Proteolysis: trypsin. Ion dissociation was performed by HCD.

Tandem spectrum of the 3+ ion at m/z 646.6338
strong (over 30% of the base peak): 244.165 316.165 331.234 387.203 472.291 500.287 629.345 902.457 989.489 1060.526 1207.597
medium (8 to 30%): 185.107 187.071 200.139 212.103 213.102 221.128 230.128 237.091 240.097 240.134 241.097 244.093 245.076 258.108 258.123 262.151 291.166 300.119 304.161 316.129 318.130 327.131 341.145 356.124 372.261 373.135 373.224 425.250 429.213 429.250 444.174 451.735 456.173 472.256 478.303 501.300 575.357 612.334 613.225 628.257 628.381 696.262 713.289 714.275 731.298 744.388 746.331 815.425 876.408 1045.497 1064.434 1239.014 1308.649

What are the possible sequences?
WADEQTFASSADQEKPK
Certainty: confident

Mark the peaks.
244.165 -> y2+, 372.261 -> y3+, 501.300 -> y4+, 744.388 -> y6+, 815.425 -> y7+, 902.457 -> y8+, 451.735 -> y8++, 989.489 -> y9+, 1060.526 -> y10+, 1207.597 -> y11+, 1308.649 -> y12+, 876.408 -> y16++, 258.123 -> b2+, 731.298 -> b6+, 612.334 -> y5-NH3+, 613.225 -> b5-NH3+, 713.289 -> b6-H2O+, 714.275 -> b6-NH3+, 230.128 -> a2+, 373.135 -> DEQ internal, 444.174 -> ADEQ internal

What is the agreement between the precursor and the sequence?
The m/z calculates to 646.6340, so the error is -0.4 ppm.

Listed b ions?
b2 and b6.

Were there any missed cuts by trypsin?
Zero.

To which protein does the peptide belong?
Leucine--tRNA ligase (leuS, Q8KBY2), residues 16 to 32.